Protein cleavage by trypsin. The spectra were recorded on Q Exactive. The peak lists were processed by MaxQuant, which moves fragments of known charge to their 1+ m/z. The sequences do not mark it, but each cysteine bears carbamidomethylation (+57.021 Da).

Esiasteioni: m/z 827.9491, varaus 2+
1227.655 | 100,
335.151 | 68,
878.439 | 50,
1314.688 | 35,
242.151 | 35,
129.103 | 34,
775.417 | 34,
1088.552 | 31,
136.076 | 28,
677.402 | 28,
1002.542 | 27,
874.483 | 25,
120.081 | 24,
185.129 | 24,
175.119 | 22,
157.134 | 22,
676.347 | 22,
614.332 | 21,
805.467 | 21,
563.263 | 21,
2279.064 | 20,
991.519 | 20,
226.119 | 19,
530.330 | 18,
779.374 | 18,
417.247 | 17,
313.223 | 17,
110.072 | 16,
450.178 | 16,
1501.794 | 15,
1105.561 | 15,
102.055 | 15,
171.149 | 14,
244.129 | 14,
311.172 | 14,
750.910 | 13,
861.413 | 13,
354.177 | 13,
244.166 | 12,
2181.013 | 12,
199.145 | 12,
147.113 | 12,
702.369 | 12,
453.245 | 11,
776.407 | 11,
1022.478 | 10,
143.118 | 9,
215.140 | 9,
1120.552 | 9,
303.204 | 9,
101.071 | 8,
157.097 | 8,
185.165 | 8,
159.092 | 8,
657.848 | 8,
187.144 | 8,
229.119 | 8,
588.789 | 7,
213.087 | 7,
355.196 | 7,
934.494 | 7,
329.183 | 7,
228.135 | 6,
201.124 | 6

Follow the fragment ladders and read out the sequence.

The precursor appears at m/z 827.9491 with charge 2+; its neutral mass is 1653.884 Da.

y-ion series, C-terminus onward, starting at 19.018 (water plus a proton):
y1 175.119: +156.101 = R
y2 335.151: +160.032 = C(+57.02)
y3 450.178: +115.027 = D
y4 563.263: +113.085 = L/I
y5 676.347: +113.084 = L/I
y6 775.417: +99.070 = V
y7 874.483: +99.066 = V
y8 1002.542: +128.059 = Q
y10 1227.655: +225.113 = a gap that fits P + Q (order open)
y11 1314.688: +87.033 = S
Step from the last y ion to MH+: 340.20 = residues not identified by this step

b ions read from the N-terminal end; the starting point is a proton (1.007):
b2 185.129: +184.122 = a gap that fits A + L/I (order open)
b3 242.151: +57.022 = G

Given the precursor mass, the b ion at 242.151 and the y ion at 1314.688 break bonds that are 99.06 apart: V

These steps get as far as [184.122 Da]GVS[225.113 Da]QVVLLDCR, leaving the gaps open. Mass does not tell L from I, so L stands for either.

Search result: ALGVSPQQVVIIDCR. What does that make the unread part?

AL weighs 184.121, for the gap of 184.122.
PQ weighs 225.111, for the gap of 225.113.
Its calculated mass is 1653.887 Da, and the precursor gives 1653.884.

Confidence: almost certain, 99%
Fragment matches: y1 +R at 175.119, y2 +C at 335.151, y3 +D at 450.178, y4 +I at 563.263, y5 +I at 676.347, y6 +V at 775.417, y7 +V at 874.483, y8 +Q at 1002.542, y10 +PQ at 1227.655, y10^2+ at 614.332, y11 +S at 1314.688, y11^2+ at 657.848, b2 +AL at 185.129, b3 +G at 242.151, a2 at 157.134, GV-CO internal at 129.103, GV internal at 157.097, VV-CO internal at 171.149, VV internal at 199.145, ID-CO internal at 201.124, PQ internal at 226.119, QV internal at 228.135, ID internal at 229.119, GVS internal at 244.129, PQQ internal at 354.177, PQQV internal at 453.245, imm Q at 101.071